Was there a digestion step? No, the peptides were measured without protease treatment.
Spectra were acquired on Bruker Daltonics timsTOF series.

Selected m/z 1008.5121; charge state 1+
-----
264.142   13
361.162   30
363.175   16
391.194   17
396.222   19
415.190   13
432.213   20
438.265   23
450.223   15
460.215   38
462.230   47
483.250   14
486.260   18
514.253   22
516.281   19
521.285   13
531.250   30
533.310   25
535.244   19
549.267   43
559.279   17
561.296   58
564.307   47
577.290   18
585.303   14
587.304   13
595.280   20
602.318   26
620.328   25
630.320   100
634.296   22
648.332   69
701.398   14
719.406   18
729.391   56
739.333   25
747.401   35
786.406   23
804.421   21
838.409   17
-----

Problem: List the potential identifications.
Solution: AVVSGFSVGW, 99%

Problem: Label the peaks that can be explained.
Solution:
y5	595.280
y7 +SG	739.333
y8 +V	838.409
b6	561.296
b7 +S	648.332
b8 +V	747.401
b9 +G	804.421
y5-H2O	577.290
y6-H2O	634.296
b5-H2O	396.222
b7-H2O	630.320
b8-H2O	729.391
b9-H2O	786.406
a6	533.310
a7	620.328
a8	719.406
internal VSGF	391.194

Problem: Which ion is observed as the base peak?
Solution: Assignment for m/z 630.320: b7-H2O, i.e. the first 7 residues (AVVSGFS), charge 1+ after loss of water.

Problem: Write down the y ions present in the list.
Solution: y5, y7 and y8.

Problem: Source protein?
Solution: Semaphorin-6B (SEMA6B, Q9H3T3), residues 611 to 620.